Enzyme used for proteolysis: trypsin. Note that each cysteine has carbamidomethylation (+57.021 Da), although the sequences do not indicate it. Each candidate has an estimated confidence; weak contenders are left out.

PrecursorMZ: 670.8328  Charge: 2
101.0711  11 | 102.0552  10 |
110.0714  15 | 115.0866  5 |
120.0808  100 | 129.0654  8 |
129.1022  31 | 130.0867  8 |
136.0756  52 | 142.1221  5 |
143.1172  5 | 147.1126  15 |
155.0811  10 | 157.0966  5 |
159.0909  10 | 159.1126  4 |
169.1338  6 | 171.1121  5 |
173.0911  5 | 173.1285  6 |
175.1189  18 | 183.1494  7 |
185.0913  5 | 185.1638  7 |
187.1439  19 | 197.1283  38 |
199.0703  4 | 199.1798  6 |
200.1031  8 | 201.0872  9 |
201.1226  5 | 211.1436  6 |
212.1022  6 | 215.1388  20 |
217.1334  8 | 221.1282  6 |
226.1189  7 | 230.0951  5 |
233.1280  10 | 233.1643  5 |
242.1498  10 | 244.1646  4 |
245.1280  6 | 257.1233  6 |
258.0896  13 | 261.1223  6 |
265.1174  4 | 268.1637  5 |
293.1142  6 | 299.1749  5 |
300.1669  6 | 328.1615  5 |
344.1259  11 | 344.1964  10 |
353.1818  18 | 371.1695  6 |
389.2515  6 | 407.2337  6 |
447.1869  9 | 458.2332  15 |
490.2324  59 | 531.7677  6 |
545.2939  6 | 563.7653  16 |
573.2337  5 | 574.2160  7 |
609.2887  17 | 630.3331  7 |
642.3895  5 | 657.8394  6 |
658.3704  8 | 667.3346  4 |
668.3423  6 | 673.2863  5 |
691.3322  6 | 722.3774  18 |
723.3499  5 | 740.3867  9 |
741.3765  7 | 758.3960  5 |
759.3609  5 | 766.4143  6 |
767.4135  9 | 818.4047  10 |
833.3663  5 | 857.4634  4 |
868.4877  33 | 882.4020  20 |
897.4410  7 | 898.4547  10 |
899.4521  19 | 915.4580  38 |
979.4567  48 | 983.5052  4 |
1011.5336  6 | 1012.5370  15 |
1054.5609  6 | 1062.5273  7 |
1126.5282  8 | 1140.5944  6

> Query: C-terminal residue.
Residue: lysine (K).

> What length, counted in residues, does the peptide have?
11 amino acid residues.

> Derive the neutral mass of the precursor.
1339.651 Da = 2 × (m/z − 1.00728).

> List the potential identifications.
ITFPCISDM[Oxidation]IK
P(correct): 99%

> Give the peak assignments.
immonium F at 120.0808 | y8 2+ at 490.2324 | y8 at 979.4567 | b2-H2O at 197.1283 | y8-CH4SO at 915.4580 | y1-H2O at 129.1022 | y7 at 882.4020 | b2 at 215.1388 | a2 at 187.1439 | y6-NH3 2+ at 353.1818 | y6 at 722.3774 | y5 at 609.2887 | y9 2+ at 563.7653 | y8-CH4SO 2+ at 458.2332 | y1 at 147.1126 | y7-CH4SO at 818.4047 | b3-H2O at 344.1964 | y1-NH3 at 130.0867 | y9 at 1126.5282 | y5-CH4SO at 545.2939 | y3 at 407.2337 | y9-CH4SO 2+ at 531.7677 | internal-PCISD at 573.2337
Likely interfering peptide: GAAGALMVYDITR, 2+, precursor 669.35. Ions: b2 at 129.0654 | y1 at 175.1189 | b3 at 200.1031 | b4 at 257.1233 | b5 at 328.1615 | y3 at 389.2515 | b11 at 1062.5273